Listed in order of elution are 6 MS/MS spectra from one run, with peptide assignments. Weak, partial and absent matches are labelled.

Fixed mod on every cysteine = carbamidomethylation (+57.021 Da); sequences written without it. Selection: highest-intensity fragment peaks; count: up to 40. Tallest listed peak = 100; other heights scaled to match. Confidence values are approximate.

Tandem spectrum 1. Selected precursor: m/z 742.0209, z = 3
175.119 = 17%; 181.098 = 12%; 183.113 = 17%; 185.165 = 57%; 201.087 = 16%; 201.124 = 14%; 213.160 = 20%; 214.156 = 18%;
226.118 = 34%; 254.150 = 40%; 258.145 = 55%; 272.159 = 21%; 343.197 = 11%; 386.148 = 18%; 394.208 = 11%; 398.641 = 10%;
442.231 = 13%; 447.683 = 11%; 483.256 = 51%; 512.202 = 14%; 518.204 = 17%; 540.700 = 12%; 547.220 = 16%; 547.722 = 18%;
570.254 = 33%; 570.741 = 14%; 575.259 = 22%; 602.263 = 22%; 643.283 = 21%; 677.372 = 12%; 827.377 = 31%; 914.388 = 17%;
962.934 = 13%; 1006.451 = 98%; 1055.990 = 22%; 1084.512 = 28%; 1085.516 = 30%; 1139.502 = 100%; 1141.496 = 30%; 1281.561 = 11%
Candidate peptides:
#1 IVSSAM[Dioxidation]EPDREYHFGQAVR (prob. 35%)
#2 none of these (prob. 65%)
Assignments:
175.119 = 17% "y1"; 181.098 = 12% "none"; 183.113 = 17% "none"; 185.165 = 57% "a2"; 201.087 = 16% "none"; 201.124 = 14% "none"; 213.160 = 20% "b2"; 214.156 = 18% "none";
226.118 = 34% "none"; 254.150 = 40% "none"; 258.145 = 55% "none"; 272.159 = 21% "none"; 343.197 = 11% "none"; 386.148 = 18% "none"; 394.208 = 11% "none"; 398.641 = 10% "none";
442.231 = 13% "none"; 447.683 = 11% "none"; 483.256 = 51% "none"; 512.202 = 14% "none"; 518.204 = 17% "none"; 540.700 = 12% "none"; 547.220 = 16% "none"; 547.722 = 18% "none";
570.254 = 33% "none"; 570.741 = 14% "none"; 575.259 = 22% "none"; 602.263 = 22% "none"; 643.283 = 21% "none"; 677.372 = 12% "y6"; 827.377 = 31% "none"; 914.388 = 17% "none";
962.934 = 13% "y16++"; 1006.451 = 98% "y17++"; 1055.990 = 22% "y18++"; 1084.512 = 28% "none"; 1085.516 = 30% "none"; 1139.502 = 100% "none"; 1141.496 = 30% "none"; 1281.561 = 11% "none"

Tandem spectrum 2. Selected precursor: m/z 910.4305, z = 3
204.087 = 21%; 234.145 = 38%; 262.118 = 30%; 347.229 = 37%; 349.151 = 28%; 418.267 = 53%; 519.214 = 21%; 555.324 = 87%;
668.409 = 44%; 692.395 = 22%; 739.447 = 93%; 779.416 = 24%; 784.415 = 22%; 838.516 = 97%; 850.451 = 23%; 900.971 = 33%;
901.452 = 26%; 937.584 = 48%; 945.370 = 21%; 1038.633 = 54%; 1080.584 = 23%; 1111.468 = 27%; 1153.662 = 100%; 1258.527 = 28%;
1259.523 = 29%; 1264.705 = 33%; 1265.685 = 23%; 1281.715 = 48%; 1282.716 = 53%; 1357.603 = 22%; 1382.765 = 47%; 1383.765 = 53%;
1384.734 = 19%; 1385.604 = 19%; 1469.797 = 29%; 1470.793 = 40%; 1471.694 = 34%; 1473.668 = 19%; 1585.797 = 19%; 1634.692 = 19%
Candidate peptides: no confident match

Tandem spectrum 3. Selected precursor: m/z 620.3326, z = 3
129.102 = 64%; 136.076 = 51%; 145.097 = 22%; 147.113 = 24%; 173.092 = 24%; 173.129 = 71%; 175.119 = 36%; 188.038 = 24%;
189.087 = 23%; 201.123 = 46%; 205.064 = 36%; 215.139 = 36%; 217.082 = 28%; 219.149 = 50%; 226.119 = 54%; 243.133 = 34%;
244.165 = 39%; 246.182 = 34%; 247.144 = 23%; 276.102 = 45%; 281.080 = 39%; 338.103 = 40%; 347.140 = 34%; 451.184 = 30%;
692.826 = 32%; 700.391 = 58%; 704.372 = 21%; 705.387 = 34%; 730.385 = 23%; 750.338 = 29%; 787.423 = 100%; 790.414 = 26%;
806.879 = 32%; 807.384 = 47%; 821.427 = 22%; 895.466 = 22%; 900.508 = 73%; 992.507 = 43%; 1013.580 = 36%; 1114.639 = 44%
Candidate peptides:
#1 SGMAIADVTLLSGFHALR (prob. 90%)
Assignments:
129.102 = 64% "none"; 136.076 = 51% "none"; 145.097 = 22% "none"; 147.113 = 24% "none"; 173.092 = 24% "none"; 173.129 = 71% "none"; 175.119 = 36% "y1"; 188.038 = 24% "none";
189.087 = 23% "none"; 201.123 = 46% "none"; 205.064 = 36% "none"; 215.139 = 36% "none"; 217.082 = 28% "none"; 219.149 = 50% "none"; 226.119 = 54% "none"; 243.133 = 34% "none";
244.165 = 39% "none"; 246.182 = 34% "none"; 247.144 = 23% "none"; 276.102 = 45% "b3"; 281.080 = 39% "none"; 338.103 = 40% "none"; 347.140 = 34% "b4"; 451.184 = 30% "none";
692.826 = 32% "none"; 700.391 = 58% "y6"; 704.372 = 21% "none"; 705.387 = 34% "none"; 730.385 = 23% "none"; 750.338 = 29% "none"; 787.423 = 100% "y7"; 790.414 = 26% "none";
806.879 = 32% "none"; 807.384 = 47% "none"; 821.427 = 22% "none"; 895.466 = 22% "none"; 900.508 = 73% "y8"; 992.507 = 43% "none"; 1013.580 = 36% "none"; 1114.639 = 44% "y10"

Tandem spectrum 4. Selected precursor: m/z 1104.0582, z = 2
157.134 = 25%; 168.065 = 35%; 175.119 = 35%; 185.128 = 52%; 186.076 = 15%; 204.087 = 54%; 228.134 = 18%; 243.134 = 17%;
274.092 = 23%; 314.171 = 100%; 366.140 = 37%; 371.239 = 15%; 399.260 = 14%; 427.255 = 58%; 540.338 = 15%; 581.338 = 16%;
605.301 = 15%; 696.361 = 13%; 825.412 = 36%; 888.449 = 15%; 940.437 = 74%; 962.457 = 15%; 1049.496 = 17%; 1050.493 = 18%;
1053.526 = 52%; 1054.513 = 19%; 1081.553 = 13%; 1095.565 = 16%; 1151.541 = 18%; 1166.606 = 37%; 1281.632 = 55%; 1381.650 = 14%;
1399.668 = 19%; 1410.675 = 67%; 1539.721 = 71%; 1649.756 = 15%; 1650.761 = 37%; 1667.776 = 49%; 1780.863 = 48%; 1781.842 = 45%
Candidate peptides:
#1 ALEILQEEDLIDEDD[Dehydrated]IPVR (prob. 80%)
#2 ALEILQEEDLIDED[Dehydrated]DIPVR (prob. 5%)
#3 none of these (prob. 15%)
Positional isomers that this scan does not fully resolve.
Assignments, assuming the first:
157.134 = 25% "a2"; 168.065 = 35% "none"; 175.119 = 35% "y1"; 185.128 = 52% "b2"; 186.076 = 15% "none"; 204.087 = 54% "none"; 228.134 = 18% "none"; 243.134 = 17% "internal LE";
274.092 = 23% "none"; 314.171 = 100% "b3"; 366.140 = 37% "none"; 371.239 = 15% "y3"; 399.260 = 14% "a4"; 427.255 = 58% "b4"; 540.338 = 15% "b5"; 581.338 = 16% "y5";
605.301 = 15% "none"; 696.361 = 13% "y6"; 825.412 = 36% "y7"; 888.449 = 15% "none"; 940.437 = 74% "y8"; 962.457 = 15% "none"; 1049.496 = 17% "none"; 1050.493 = 18% "none";
1053.526 = 52% "y9"; 1054.513 = 19% "none"; 1081.553 = 13% "none"; 1095.565 = 16% "none"; 1151.541 = 18% "none"; 1166.606 = 37% "y10"; 1281.632 = 55% "y11"; 1381.650 = 14% "none";
1399.668 = 19% "none"; 1410.675 = 67% "y12"; 1539.721 = 71% "y13"; 1649.756 = 15% "y14-H2O"; 1650.761 = 37% "y14-NH3"; 1667.776 = 49% "y14"; 1780.863 = 48% "y15"; 1781.842 = 45% "none"

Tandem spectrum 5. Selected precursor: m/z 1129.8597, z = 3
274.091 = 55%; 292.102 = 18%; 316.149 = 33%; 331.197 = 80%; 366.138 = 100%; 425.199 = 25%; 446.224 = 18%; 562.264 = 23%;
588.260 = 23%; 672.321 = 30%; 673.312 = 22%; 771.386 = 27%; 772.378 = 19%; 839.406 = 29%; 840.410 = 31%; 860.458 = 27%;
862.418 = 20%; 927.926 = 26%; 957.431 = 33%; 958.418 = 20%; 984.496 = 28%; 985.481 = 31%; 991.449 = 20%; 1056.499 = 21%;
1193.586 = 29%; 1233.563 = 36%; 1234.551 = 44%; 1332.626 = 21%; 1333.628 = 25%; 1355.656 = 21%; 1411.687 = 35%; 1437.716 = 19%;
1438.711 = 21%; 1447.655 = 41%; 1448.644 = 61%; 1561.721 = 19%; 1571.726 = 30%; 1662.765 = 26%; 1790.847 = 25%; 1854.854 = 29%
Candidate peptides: unassigned

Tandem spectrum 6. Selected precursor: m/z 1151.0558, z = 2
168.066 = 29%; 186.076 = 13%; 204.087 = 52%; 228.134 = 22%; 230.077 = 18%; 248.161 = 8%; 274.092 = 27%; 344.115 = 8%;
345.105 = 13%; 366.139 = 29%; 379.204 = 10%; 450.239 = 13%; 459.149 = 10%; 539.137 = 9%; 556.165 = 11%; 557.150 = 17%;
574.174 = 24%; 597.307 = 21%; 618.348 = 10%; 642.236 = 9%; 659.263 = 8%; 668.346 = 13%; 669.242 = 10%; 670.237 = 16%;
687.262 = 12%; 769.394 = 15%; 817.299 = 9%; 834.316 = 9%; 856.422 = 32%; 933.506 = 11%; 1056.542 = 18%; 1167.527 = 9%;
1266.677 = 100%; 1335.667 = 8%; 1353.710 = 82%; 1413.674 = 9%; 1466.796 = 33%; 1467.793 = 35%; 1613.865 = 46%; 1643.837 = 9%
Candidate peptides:
#1 NDNDN[Deamidated]IFLSPLSISTAFAMTK as its M+1 isotope (prob. 60%)
#2 NDN[Deamidated]DNIFLSPLSISTAFAMTK as its M+1 isotope (prob. 25%)
Assignments, assuming the first:
168.066 = 29% "none"; 186.076 = 13% "none"; 204.087 = 52% "none"; 228.134 = 22% "none"; 230.077 = 18% "b2"; 248.161 = 8% "y2"; 274.092 = 27% "none"; 344.115 = 8% "none";
345.105 = 13% "internal DND"; 366.139 = 29% "none"; 379.204 = 10% "y3"; 450.239 = 13% "y4"; 459.149 = 10% "b4"; 539.137 = 9% "none"; 556.165 = 11% "b5-H2O"; 557.150 = 17% "b5-NH3";
574.174 = 24% "b5"; 597.307 = 21% "y5"; 618.348 = 10% "none"; 642.236 = 9% "none"; 659.263 = 8% "a6"; 668.346 = 13% "y6"; 669.242 = 10% "b6-H2O"; 670.237 = 16% "b6-NH3";
687.262 = 12% "b6"; 769.394 = 15% "y7"; 817.299 = 9% "b7-NH3"; 834.316 = 9% "none"; 856.422 = 32% "y8"; 933.506 = 11% "none"; 1056.542 = 18% "y10"; 1167.527 = 9% "none";
1266.677 = 100% "y12"; 1335.667 = 8% "none"; 1353.710 = 82% "y13"; 1413.674 = 9% "none"; 1466.796 = 33% "y14"; 1467.793 = 35% "y14 isotope"; 1613.865 = 46% "y15"; 1643.837 = 9% "none"

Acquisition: organism=Homo sapiens. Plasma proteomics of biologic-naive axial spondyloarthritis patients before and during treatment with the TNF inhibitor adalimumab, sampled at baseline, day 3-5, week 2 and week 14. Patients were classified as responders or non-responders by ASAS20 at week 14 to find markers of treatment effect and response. Plasma depleted of six abundant proteins (Hu6 affinity cartridge), short SDS-PAGE migration, single band excised, trypsin digestion, label-free LC-MS/MS on Q Exactive HF. Conditions of this sample: material: depleted plasma; treatment: adalimumab; clinical group: axial spondyloarthritis, non-responder. Digestion of the proteins employed trypsin. Data were collected on Q Exactive HF.